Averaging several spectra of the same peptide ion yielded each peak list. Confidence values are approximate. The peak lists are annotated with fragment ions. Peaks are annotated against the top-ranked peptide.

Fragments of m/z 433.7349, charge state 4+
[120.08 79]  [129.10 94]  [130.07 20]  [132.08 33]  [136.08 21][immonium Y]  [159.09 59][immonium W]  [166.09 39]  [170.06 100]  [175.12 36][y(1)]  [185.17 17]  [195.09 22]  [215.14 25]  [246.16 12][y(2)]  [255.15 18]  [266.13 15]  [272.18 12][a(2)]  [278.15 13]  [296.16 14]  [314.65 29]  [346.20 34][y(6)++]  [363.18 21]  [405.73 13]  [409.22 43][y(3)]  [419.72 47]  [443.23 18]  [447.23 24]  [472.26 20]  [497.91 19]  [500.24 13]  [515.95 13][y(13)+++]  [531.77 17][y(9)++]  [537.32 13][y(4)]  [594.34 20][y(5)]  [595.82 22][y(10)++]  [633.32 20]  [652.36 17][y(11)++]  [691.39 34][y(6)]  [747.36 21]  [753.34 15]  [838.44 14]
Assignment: WLELKEQNPGKYAR (confidence 0.99)
Bond coverage: 10 of 13
Order taken from the database: L2-E3, E6-N8

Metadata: Source species: Escherichia coli. The data were collected using HCD fragmentation.